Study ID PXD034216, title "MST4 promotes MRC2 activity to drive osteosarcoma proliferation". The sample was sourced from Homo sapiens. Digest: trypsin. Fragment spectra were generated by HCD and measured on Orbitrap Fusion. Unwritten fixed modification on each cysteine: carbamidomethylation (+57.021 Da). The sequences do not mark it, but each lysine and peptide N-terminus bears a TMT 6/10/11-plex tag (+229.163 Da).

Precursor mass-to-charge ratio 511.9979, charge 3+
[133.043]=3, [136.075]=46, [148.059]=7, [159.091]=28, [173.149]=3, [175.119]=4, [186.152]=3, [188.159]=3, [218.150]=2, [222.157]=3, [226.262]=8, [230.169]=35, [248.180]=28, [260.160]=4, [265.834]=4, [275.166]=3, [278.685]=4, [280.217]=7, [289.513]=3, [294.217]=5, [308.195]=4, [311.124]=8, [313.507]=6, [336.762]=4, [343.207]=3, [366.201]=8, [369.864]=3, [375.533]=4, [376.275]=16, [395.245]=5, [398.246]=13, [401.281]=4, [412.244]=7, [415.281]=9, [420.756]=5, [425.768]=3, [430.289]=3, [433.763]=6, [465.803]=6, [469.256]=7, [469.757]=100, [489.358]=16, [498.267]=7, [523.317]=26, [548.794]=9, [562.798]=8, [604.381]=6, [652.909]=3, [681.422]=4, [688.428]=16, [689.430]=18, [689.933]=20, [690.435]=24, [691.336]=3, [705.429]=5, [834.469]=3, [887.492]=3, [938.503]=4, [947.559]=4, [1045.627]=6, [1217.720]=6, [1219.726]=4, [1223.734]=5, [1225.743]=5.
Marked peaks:
whole tag 230.169
b5++ 523.317
y1 376.275
y2 489.358
b3++ 415.281
b5 1045.627
b4++ 465.803
y3 604.381
b1++ 294.217
y4 705.429
y6 947.559
y5 834.469
Candidate sequences:
* KLQ(deam)TDIK, firm, 99%
PTMs: deamidation on Q3
Intensity explained: 22%
Backbone bonds with an ion: 6 of 6
Measured neutral mass: 1532.972 Da
Stretches of unproven order: none